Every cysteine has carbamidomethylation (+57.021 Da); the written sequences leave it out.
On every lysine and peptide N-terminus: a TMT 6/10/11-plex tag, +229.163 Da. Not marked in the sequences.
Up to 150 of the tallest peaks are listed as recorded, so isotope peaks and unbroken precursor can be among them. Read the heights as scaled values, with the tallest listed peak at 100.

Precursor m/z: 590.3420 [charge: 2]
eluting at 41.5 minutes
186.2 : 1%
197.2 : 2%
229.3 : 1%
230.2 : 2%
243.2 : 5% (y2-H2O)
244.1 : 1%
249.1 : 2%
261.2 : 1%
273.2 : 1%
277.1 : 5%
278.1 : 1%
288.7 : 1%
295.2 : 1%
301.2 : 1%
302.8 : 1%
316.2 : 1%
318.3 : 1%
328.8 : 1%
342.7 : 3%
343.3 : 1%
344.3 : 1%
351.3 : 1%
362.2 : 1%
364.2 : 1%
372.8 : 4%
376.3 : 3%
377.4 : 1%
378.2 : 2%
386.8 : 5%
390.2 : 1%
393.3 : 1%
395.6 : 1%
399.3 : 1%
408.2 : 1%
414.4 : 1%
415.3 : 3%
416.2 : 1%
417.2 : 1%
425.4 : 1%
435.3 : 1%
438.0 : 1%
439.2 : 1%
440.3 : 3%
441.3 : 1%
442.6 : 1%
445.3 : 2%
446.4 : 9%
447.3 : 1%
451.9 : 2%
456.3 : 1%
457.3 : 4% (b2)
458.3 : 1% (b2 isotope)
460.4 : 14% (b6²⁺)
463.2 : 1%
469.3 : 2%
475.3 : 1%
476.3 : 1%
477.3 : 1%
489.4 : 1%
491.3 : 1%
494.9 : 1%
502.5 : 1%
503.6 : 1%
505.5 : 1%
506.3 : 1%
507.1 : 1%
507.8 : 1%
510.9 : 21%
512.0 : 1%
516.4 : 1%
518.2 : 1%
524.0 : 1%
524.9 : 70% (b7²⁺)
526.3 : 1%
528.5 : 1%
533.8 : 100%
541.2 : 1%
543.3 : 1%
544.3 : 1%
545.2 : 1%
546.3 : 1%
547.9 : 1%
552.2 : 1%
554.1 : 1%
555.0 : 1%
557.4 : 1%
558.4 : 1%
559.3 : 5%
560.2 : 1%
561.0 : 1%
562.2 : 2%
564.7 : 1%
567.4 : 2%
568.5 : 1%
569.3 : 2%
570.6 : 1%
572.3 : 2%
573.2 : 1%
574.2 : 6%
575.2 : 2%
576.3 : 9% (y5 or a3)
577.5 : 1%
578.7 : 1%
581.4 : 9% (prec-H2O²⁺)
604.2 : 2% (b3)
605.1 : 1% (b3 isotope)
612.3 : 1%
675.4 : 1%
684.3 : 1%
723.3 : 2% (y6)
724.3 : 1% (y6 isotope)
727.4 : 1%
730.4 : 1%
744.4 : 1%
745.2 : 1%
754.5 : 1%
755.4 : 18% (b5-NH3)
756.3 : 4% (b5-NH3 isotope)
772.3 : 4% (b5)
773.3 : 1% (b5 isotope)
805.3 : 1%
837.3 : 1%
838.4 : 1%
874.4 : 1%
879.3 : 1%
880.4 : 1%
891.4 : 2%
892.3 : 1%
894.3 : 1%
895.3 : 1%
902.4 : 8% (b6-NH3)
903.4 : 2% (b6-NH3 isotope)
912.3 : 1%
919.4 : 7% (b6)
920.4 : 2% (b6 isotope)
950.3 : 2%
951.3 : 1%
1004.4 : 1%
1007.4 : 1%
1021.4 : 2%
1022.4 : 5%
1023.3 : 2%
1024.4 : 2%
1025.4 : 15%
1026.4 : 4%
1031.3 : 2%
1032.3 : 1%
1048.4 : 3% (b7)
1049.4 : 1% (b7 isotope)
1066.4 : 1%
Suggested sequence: ARFPAFEL
Probability: 99%
Other contenders: none
Modified residues: only the fixed ones | Backbone bonds with an ion: 5 of 7 | Taxon: Homo sapiens | Residues whose order the peaks leave open: A1-R2, P4-A5

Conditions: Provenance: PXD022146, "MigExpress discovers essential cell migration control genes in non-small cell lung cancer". The sample was obtained from Homo sapiens. Proteomes of 54 non-small cell lung cancer cell lines, classed by measured migration speed, were profiled to find genes whose expression differs between fast- and slow-migrating cells. Cell lines were multiplexed with TMT10plex together with a pooled reference, and each plex was fractionated before LC-MS. The proteins had been digested by trypsin. Fragmentation: CID; instrument: Orbitrap Fusion Lumos. Fragment m/z values are accurate only to about 0.5.